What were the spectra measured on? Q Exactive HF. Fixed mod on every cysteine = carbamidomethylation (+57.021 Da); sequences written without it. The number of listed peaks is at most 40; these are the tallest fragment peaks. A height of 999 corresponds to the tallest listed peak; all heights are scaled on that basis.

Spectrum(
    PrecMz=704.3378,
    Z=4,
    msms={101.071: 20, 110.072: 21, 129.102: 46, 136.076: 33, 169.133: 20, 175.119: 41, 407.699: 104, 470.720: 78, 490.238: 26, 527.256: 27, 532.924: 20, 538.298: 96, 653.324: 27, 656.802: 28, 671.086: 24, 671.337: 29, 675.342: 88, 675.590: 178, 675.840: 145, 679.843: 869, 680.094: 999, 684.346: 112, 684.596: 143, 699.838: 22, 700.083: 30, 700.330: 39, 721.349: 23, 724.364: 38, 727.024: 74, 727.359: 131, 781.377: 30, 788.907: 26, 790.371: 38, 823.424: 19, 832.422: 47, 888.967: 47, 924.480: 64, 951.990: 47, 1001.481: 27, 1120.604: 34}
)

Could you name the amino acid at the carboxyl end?
That is arginine (R).

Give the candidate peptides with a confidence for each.
NRGNRTDGS[Phospho]ISGDRQPVTVADYISR [0.98]

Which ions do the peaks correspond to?
101.071 = immonium Q; 175.119 = y1; 407.699 = b7++; 470.720 = b9-H3PO4++; 527.256 = b10-H3PO4++; 538.298 = y4; 653.324 = y5; 656.802 = b13-H3PO4++; 679.843 = parent-H3PO4++++; 680.094 = parent-H3PO4++++ isotope; 699.838 = parent-H2O++++; 700.083 = parent-NH3++++; 700.330 = parent-NH3++++ isotope; 721.349 = b20+++; 724.364 = y6; 788.907 = y14++; 823.424 = y7; 832.422 = y15++; 888.967 = y16++; 924.480 = y8; 951.990 = y18-H3PO4++; 1120.604 = y10

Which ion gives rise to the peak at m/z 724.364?
The signal at m/z 724.364 corresponds to y6, namely the last 6 residues (ADYISR), charge 1+.

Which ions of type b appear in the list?
b7 and b20.